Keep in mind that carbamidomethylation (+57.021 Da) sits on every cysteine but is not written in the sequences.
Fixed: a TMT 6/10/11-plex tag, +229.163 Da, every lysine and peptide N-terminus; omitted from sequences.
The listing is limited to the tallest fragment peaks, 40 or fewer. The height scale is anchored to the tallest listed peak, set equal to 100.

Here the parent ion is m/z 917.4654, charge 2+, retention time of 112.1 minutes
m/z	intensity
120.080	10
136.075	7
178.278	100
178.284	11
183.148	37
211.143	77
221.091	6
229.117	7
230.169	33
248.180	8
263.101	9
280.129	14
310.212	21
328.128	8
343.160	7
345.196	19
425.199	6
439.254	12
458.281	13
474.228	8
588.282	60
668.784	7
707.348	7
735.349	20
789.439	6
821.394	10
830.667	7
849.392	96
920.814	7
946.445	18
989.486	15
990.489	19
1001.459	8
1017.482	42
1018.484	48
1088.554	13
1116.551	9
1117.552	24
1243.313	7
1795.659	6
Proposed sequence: DQDFNPAVPLVENF
Confidence: 0.99
Elemental formula: C81[13C]4H125N18[15N]O26; Theoretical neutral mass: 1832.9148 Da; Mass error: +0.8 ppm; Share of listed intensity explained: 54%; Bond coverage: 8 of 13; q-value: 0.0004; Protein: Prothrombin (F2, A0A8C0SEK6); Measured neutral mass: 1832.916 Da; Peptide ends: one end was not made by the enzyme; Order not shown by the fragments: Q2-D3, P9-E12, N13-F14
Ion assignments:
imm(F) 120.080
cleaved tag 230.169
y2-NH3 263.101
y2 280.129
internal VPL 310.212
internal VEN 343.160
b1 345.196
internal PLVE 439.254
b3 588.282
b4 735.349
a5 821.394
b5 849.392
b6 946.445
a7 989.486
b7 1017.482
b7 M+1 1018.484
a8 1088.554
b8 1116.551

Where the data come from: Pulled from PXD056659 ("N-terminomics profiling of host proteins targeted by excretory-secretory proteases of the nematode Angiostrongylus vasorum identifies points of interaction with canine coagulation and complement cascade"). The study covers Canis lupus familiaris and Angiostrongylus vasorum. Conditions of this sample: material: serum; health: healthy; tmt channels: Angiostrongylus vasorum ESP-treated and PBS control, 5 dogs each; extract: post-polymer N-terminal peptides (TAILS). The protein sample was treated with trypsin for digestion. MS instrument: Orbitrap Fusion Lumos | fragmentation: HCD.